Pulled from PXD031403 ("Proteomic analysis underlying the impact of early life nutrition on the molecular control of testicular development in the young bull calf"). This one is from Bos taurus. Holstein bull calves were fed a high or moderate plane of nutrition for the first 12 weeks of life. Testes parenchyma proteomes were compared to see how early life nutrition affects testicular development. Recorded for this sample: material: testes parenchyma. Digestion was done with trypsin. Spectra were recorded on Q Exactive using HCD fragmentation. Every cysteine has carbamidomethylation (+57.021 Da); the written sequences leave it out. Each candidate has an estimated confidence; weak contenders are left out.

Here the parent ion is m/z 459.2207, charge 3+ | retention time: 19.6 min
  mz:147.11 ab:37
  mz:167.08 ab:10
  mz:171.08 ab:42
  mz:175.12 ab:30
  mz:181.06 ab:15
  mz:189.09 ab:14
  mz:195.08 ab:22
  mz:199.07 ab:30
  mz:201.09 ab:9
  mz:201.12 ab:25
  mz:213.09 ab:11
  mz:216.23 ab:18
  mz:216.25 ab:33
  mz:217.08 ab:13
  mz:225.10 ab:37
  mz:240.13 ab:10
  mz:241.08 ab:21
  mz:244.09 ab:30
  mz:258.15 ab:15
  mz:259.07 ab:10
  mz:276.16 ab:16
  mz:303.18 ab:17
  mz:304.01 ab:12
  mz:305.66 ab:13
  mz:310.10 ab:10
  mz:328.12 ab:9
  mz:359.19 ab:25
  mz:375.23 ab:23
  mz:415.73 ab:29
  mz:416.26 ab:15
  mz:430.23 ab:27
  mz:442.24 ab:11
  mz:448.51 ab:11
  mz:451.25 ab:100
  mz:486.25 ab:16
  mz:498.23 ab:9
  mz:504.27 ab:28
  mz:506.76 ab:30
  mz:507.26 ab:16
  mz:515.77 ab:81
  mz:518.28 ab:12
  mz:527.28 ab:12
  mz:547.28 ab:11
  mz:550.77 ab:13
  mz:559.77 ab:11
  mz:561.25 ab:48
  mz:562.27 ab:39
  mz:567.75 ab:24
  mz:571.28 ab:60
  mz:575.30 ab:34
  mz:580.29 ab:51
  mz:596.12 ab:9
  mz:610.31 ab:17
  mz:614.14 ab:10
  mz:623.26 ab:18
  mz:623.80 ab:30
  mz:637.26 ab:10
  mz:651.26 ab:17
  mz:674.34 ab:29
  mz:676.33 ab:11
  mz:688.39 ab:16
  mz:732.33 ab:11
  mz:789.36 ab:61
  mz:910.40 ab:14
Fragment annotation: y1 (175.12), a2 (189.09), b2-H2O (199.07), b2 (217.08), y2 (303.18), b3-H2O (328.12), y6^2+ (415.73), y3 (416.26), y7-H2O^2+ (442.24), y7^2+ (451.25), y8-H2O^2+ (506.76), y8-NH3^2+ (507.26), y8^2+ (515.77), y9-H2O^2+ (571.28), y9^2+ (580.29), y10^2+ (623.80)
Proposed sequence: ESEEAREELQR [0.99]
Molecular formula: C54H90N18O24; Mass error: +2.0 ppm; Share of listed intensity explained: 36%; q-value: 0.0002; From protein: Golgin B1 (GOLGB1, A0AAA9SMB5); Protein positions: 2588-2598; Taxon: Bos taurus